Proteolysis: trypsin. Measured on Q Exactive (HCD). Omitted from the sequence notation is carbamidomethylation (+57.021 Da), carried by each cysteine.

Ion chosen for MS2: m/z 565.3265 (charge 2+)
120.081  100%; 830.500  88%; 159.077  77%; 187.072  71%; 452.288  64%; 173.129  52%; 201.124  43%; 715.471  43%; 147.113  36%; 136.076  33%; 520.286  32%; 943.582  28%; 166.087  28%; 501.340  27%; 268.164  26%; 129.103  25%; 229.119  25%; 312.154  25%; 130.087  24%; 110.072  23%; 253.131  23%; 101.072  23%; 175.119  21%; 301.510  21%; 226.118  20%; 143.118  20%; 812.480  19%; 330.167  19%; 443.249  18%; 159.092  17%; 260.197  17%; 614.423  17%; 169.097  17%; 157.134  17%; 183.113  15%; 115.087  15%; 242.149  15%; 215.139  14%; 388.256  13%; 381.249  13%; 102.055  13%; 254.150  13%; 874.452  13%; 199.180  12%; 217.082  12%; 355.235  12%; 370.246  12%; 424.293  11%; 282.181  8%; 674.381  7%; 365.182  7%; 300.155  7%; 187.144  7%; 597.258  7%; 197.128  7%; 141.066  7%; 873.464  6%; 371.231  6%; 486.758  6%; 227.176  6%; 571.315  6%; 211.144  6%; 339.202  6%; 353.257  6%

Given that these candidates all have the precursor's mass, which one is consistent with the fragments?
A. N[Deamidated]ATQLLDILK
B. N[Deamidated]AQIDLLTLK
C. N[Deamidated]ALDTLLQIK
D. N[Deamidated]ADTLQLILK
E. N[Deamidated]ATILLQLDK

C

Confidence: confident, 98%
Peak identities: Imm-Q 101.07, y1-H2O 129.10, y1-NH3 130.09, y1 147.11, a2 159.08, b2 187.07, y2 260.20, b3 300.16, int. LDT-H2O 312.15, int. LDT 330.17, int. LLQ 355.24, y3-H2O 370.25, y3-NH3 371.23, y3 388.26, int. LDTL 443.25, y4 501.34, y5 614.42, y6 715.47, y7 830.50, y8 943.58